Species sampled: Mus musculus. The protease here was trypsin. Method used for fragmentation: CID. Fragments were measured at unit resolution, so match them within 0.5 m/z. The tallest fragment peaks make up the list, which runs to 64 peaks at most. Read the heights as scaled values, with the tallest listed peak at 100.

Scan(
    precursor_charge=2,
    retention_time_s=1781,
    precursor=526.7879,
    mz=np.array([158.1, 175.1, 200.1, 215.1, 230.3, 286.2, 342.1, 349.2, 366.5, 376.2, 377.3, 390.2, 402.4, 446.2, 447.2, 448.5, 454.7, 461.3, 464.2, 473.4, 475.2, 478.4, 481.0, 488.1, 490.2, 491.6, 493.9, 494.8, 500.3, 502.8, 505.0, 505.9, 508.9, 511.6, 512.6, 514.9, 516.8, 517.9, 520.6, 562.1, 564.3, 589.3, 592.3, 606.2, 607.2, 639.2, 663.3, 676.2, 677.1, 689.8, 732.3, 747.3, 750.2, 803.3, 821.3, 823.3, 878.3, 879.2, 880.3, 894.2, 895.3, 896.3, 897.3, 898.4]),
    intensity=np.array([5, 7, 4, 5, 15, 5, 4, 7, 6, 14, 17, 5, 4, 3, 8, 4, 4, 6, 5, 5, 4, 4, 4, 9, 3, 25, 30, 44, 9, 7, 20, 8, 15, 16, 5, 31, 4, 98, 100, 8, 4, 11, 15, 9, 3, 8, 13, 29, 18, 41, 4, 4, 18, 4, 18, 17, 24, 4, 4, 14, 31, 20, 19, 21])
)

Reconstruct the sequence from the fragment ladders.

Neutral precursor mass: 1051.561 Da, from m/z 526.7879 at charge 2+.

We read the y series from the C-terminus, starting from water plus a proton (19.018):
y1 175.1: +156.1 = R
y? 390.2: +215.1 = a gap that fits N + T, or Q + S (order open)
y? 461.3: +71.1 = A
y? 589.3: +128.0 = Q
y? 676.2: +86.9 = S
End of the y ladder to MH+: 376.4 = F with the terminal +229.16

Start at 1.007 (a proton) and follow the b series from the N-terminus:
b1 377.3: +376.3 = F with the terminal +229.16
b2 464.2: +86.9 = S
b3 592.3: +128.1 = Q
b4 663.3: +71.0 = A
b5 750.2: +86.9 = S
b6 821.3: +71.1 = A
b7 878.3: +57.0 = G
From the last b ion up to MH+ less water: 156.3 = R

(tmt)-FSQASAGR is the matched peptide, and its calculated mass is 1051.561 Da.

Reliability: near certain, 99%
Peaks accounted for:
- y1-NH3+, 158.1
- y1+, 175.1
- y2-NH3+, 215.1
- a1+, 349.2
- b1+, 377.3
- y4+, 390.2
- b2-H2O+, 446.2
- y5+, 461.3
- b2+, 464.2
- prec-H2O++, 517.9
- a3+, 564.3
- y6+, 589.3
- b3+, 592.3
- b4+, 663.3
- y7+, 676.2
- b5-H2O+, 732.3
- b5+, 750.2
- b6-H2O+, 803.3
- b6+, 821.3
- b7+, 878.3
- b7+ 13C, 879.2